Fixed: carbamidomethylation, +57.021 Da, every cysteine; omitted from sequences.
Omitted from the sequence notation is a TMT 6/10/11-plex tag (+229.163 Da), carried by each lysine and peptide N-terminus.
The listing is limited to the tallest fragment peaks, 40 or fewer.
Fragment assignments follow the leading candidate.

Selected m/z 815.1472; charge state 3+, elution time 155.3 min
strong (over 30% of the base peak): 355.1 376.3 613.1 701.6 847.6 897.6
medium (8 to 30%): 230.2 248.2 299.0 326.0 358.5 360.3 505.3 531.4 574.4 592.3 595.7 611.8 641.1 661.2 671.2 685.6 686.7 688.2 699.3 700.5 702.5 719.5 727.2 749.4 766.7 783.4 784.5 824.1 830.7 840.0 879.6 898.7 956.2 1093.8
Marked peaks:
- 376.3: y1 +K
- 505.3: y2 +E
- 719.5: y4 +TL
- 360.3: y4++
- 847.6: y5 +Q
- 830.7: y12++
- 784.5: b6
- 897.6: b7 +I
- 749.4: b12++
- 879.6: b7-H2O
- 611.8: b10++ or y8++
- 1093.8: b9 or y7
- 898.7: b7 M+1
Ranked matches: {"PLLSGSIPVEQFVQTLEK": "strong, 85%"}
PTMs: only the fixed ones
Elemental formula: C107[13C]8H189N23[15N]2O32
Mass error: +2.4 ppm
Cleavages seen: 7 of 17
Protein match: Integrator complex subunit 9 (INTS9, Q9NV88)
Position in protein: 583-600
Species: Homo sapiens
Residues the ladder does not order: P1-S6, P8-F12, T15-L16

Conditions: The sample originates from Homo sapiens. Digestion was done with trypsin. Fragmentation by HCD; spectra measured on Orbitrap Fusion. Fragment m/z values are accurate only to about 0.5.